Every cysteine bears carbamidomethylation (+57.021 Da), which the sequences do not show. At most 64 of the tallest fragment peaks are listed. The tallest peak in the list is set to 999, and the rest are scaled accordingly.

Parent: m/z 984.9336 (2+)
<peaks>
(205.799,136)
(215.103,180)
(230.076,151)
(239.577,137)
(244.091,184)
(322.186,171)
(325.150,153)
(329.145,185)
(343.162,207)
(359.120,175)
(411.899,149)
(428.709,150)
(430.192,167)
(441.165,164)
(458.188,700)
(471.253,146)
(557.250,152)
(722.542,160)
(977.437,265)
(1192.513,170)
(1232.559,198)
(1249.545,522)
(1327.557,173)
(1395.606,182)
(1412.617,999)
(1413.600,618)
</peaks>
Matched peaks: 977.44 = y10, 1192.51 = y12, 1249.55 = y13, 1412.62 = y14, 215.10 = b2, 329.15 = b3, 458.19 = b4, 557.25 = b5, 1395.61 = y14-NH3, 441.17 = b4-NH3, 430.19 = a4, 230.08 = internal DN, 244.09 = internal NE, 325.15 = internal NEV-H2O, 343.16 = internal NEV, 359.12 = internal DNE
Top candidate: VDNEVYGNTGGQESGMSPK [high]
Modifications: none
Molecular formula: C80H125N23O33S
Calculated monoisotopic mass: 1967.8531 Da
Precursor mass error: -0.2 ppm
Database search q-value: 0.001
From protein: Ferredoxin oxidoreductase beta subunit (forB2, O67230)
Location: 155-173
Organism: Aquifex aeolicus
Neutral mass: 1967.853 Da
Specificity: one end was not made by the enzyme
Order taken from the database: V1-D2, N8-T9, G10-K19

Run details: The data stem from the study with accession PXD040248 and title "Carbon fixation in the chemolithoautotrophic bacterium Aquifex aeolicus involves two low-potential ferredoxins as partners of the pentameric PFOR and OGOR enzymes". The sample was sourced from Aquifex aeolicus. The sample: strain: VF5; material: cells; medium: SME mineral medium with thiosulfate under H2/CO2; time: late exponential phase; extract: total protein extract (5% SDS), S-Trap digestion. The proteins underwent trypsin digestion. Measured on Q Exactive (HCD).